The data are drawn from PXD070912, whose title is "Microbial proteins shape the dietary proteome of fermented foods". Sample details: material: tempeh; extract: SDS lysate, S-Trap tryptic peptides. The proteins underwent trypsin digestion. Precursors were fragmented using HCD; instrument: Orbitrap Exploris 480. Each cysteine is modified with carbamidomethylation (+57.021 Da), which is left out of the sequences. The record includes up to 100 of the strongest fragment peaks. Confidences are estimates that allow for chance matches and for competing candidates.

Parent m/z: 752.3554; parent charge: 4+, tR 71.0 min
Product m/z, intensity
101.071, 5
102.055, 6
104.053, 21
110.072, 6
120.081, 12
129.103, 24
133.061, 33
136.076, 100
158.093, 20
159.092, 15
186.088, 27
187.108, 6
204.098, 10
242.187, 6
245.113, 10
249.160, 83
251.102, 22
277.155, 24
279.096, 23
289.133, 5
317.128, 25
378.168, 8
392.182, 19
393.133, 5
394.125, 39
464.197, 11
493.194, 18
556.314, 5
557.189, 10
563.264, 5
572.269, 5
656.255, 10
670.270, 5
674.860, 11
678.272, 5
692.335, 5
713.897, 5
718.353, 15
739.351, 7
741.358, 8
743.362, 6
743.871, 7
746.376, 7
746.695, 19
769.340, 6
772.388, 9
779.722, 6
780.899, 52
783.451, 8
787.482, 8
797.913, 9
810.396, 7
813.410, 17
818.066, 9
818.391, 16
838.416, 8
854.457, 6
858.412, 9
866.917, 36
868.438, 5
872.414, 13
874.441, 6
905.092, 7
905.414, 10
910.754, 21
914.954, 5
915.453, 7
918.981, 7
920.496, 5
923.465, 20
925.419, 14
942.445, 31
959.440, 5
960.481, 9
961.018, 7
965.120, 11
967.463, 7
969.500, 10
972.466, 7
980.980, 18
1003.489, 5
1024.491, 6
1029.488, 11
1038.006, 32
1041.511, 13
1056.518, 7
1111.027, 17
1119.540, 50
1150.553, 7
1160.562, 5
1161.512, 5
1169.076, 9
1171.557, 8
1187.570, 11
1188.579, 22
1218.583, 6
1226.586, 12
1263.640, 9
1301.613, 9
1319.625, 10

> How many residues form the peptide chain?
Peptide length = 27 residues.

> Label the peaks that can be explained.
immonium E 102.055; immonium H 110.072; y1 133.061; immonium Y 136.076; a2 249.160; internal YD-CO 251.102; b2 277.155; internal YD 279.096; internal YDV 378.168; b3 392.182; internal DYD 394.125; internal DYDV 493.194; y6 556.314; internal YDYD 557.189; b5 670.270; y13²⁺ 674.860; y20³⁺ 692.335; y21³⁺ 746.695; b6 769.340; y15-NH3²⁺ 772.388; y22³⁺ 779.722; y15²⁺ 780.899; y8 783.451; y23³⁺ 818.066; y16²⁺ 838.416; y17-NH3²⁺ 858.412; y17²⁺ 866.917; y24³⁺ 872.414; y25³⁺ 910.754; y18-NH3²⁺ 914.954; y18-NH3²⁺ M+1 915.453; y9 920.496; y18²⁺ 923.465; y26³⁺ 965.120; y19-NH3²⁺ 972.466; y19²⁺ 980.980; y20-NH3²⁺ 1029.488; y20²⁺ 1038.006; y21-NH3²⁺ 1111.027; y21²⁺ 1119.540; y22-NH3²⁺ 1160.562; y22²⁺ 1169.076; y23²⁺ 1226.586

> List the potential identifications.
1. IYDYDVYNDLGDPDKGENHARPVLGGN | 99%

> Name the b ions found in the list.
b2, b3, b5 and b6.